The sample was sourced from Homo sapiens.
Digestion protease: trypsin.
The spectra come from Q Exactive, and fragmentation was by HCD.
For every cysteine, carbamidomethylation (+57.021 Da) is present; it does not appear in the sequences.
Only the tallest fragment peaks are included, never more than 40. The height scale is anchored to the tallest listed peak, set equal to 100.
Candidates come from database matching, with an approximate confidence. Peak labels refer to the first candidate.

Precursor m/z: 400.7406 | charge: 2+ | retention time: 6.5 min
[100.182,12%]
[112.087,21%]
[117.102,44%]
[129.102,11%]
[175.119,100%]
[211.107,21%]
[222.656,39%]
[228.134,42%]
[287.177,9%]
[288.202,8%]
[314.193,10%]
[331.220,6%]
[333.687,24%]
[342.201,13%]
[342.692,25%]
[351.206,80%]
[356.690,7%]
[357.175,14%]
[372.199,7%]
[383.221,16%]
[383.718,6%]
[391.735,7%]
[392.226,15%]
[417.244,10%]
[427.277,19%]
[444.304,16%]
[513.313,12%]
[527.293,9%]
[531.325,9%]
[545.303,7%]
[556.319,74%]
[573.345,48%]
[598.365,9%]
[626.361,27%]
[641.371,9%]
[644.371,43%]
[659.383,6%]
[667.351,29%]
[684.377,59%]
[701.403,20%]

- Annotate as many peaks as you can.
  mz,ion
175.119,y1
331.220,y2
444.304,y3
573.345,y4
287.177,y4++
701.403,y6
351.206,y6++
228.134,b3
357.175,b4
626.361,b6
314.193,y2-NH3
427.277,y3-NH3
556.319,y4-NH3
684.377,y6-NH3
342.201,y6-H2O++
342.692,y6-NH3++
129.102,a2
598.365,a6
391.735,p-H2O++
392.226,p-NH3++
112.087,imm. R-NH3

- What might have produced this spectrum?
  VGAELRR [99%]

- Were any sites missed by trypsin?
  1 skipped, after R6.